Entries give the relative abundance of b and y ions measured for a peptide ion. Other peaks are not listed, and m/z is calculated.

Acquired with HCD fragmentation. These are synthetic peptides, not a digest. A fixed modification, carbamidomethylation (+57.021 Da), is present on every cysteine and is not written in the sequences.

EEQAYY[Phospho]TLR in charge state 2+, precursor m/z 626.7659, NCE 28
  175.119 [11] y1+
  259.092 [9] b2+
  288.203 [6] y2+
  387.151 [8] b3+
  389.251 [21] y3+
  398.175 [33] y5++
  433.694 [7] y6++
  458.188 [4] b4+
  497.723 [5] y7++
  632.280 [74] y4+
  795.344 [100] y5+
  866.381 [97] y6+
  994.439 [5] y7+

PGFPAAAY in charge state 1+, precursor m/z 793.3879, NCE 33
  155.081 [33] b2+
  182.081 [13] y1+
  253.118 [7] y2+
  302.150 [57] b3+
  324.155 [10] y3+
  395.193 [4] y4+
  399.203 [27] b4+
  470.240 [34] b5+
  492.245 [100] y5+
  541.277 [51] b6+
  612.314 [27] b7+
  639.314 [11] y6+

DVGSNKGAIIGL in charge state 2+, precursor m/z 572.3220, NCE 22
  132.102 [9] y1+
  189.123 [63] y2+
  215.103 [27] b2+
  272.124 [3] b3+
  302.207 [39] y3+
  359.156 [3] b4+
  365.180 [1] b8++
  415.292 [4] y4+
  421.722 [13] b9++
  465.274 [5] y10++
  473.199 [1] b5+
  478.264 [23] b10++
  506.775 [23] b11++
  514.809 [1] y11++
  543.350 [1] y6+
  601.294 [2] b6+
  671.445 [2] y7+
  729.353 [17] b8+
  785.488 [6] y8+
  842.437 [100] b9+
  872.520 [5] y9+
  929.541 [58] y10+
  955.521 [59] b10+
  1012.542 [14] b11+